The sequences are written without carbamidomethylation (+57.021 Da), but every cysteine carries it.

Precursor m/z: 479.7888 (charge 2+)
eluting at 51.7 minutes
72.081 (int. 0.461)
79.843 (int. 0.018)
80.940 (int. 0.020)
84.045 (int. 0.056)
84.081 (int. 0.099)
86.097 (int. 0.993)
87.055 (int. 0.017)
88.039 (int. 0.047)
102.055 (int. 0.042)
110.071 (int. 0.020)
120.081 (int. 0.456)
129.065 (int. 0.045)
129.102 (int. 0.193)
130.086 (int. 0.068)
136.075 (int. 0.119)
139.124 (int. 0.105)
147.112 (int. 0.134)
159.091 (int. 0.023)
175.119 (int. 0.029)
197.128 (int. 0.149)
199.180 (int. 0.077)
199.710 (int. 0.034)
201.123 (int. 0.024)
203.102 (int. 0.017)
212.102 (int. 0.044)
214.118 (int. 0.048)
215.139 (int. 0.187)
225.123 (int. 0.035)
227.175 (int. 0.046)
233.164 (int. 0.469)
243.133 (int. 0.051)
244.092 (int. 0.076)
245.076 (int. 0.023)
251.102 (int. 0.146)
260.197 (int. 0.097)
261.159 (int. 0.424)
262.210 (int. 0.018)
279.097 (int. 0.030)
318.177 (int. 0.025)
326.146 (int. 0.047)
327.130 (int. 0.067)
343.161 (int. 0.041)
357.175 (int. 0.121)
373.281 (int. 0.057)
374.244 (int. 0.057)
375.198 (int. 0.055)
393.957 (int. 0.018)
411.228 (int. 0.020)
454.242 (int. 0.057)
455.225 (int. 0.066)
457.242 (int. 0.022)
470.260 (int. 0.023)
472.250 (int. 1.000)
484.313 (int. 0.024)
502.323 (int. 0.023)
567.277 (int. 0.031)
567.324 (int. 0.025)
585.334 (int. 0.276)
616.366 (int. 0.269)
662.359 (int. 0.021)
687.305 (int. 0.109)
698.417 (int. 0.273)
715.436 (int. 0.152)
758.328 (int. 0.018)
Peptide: LFILPGGNK (confidence 99%)
Modifications: none; Elemental formula: C46H75N11O11; Monoisotopic mass: 957.5648 Da; Precursor mass error: -1.8 ppm; Share of listed intensity explained: 61%; Source protein: 2-phosphoxylose phosphatase 1 (A0A3Q0KN94); Species: Schistosoma mansoni; Stretches of unproven order: L1-F2
Ions assigned: 84.081 [immonium K-NH3] | 86.097 [immonium L/I] | 87.055 [immonium N] | 120.081 [immonium F] | 129.102 [y1-H2O] | 130.086 [y1-NH3] | 147.112 [y1] | 199.180 [int(IL-CO)] | 212.102 [int(PGG)] | 227.175 [int(IL)] | 233.164 [a2] | 261.159 [b2] | 318.177 [y3] | 326.146 [int(PGGN)] | 374.244 [b3] | 375.198 [y4] | 455.225 [y5-NH3] | 472.250 [y5] | 585.334 [y6] | 698.417 [b7]

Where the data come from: Sample origin: Schistosoma mansoni. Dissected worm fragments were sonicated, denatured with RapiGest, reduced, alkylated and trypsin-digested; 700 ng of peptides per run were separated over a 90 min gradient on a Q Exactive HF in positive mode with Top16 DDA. Conditions of this sample: material: esophageal fragment of adult worm; time: adult, 45 days after mouse infection. Digestion enzyme: trypsin. Acquisition was done on Q Exactive HF.